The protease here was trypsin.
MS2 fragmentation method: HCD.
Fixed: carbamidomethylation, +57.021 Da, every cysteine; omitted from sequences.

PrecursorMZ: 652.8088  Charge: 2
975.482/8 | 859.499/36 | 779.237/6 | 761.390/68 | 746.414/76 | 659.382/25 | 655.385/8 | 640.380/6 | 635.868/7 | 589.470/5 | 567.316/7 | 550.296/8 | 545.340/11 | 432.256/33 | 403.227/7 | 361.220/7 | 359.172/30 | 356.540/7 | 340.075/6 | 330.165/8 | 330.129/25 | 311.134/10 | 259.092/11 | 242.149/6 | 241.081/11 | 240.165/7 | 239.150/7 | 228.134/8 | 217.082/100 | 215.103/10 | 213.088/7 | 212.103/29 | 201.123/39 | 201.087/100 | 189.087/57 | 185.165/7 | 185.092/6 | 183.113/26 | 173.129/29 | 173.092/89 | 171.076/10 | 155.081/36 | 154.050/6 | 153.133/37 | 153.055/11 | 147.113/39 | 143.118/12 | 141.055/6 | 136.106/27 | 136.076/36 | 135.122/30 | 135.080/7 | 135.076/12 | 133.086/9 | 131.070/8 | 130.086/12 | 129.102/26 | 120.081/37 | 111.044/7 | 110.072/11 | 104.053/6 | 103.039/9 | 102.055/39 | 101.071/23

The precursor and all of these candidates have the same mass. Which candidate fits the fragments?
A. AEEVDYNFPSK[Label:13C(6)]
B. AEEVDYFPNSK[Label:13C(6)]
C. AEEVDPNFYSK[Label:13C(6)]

AEEVDPNFYSK[Label:13C(6)], listed as C.

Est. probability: 99%
Peaks accounted for: y1 at 153.133 | y2 at 240.165 | y3 at 403.227 | y4 at 550.296 | y6 at 761.390 | y8 at 975.482 | b2 at 201.087 | b3 at 330.129 | y1-H2O at 135.122 | y1-NH3 at 136.106 | a2 at 173.092 | int PNF at 359.172 | immonium E at 102.055 | immonium F at 120.081 | immonium Y at 136.076